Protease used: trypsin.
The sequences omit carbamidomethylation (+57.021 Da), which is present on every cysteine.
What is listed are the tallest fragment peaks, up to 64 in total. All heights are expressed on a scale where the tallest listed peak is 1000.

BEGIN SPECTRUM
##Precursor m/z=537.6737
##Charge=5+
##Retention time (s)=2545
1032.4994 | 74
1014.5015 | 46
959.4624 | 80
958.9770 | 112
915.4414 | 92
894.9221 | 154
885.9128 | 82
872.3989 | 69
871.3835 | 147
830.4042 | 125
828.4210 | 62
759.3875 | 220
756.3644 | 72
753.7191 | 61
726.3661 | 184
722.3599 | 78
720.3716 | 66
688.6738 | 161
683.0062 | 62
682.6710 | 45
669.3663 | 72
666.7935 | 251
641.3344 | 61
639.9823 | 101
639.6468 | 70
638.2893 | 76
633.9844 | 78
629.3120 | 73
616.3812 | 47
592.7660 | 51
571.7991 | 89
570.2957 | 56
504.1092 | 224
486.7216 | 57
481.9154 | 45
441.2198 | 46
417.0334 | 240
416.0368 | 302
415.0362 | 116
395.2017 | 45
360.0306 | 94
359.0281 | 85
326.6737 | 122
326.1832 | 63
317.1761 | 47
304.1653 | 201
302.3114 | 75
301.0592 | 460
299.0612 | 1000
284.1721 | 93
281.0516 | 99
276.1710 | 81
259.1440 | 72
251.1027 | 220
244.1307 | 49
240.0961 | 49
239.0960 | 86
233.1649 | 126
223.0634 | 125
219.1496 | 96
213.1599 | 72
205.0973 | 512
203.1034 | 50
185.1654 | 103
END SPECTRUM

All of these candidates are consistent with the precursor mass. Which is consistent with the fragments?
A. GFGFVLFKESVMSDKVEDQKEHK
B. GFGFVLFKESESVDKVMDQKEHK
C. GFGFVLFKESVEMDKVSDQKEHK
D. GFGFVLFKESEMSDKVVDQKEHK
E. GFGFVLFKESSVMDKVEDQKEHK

GFGFVLFKESESVDKVMDQKEHK, listed as B. b and y ions matched in the spectrum: 11 for A, 17 for B, 11 for C, 13 for D and 11 for E.

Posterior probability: 99%
Annotation: 284.1721 is y2 | 669.3663 is y5 | 915.4414 is y7 | 1014.5015 is y8 | 571.7991 is y9++ | 629.3120 is y10++ | 722.3599 is y12++ | 481.9154 is y12+++ | 830.4042 is y14++ | 894.9221 is y15++ | 958.9770 is y16++ | 639.6468 is y16+++ | 1032.4994 is y17++ | 688.6738 is y17+++ | 726.3661 is y18+++ | 759.3875 is y19+++ | 205.0973 is b2 | 395.2017 is y3-H2O | 326.1832 is y5-H2O++ | 326.6737 is y5-NH3++ | 885.9128 is y15-H2O++ | 304.1653 is internal GFV | 639.9823 is y16+++ iso1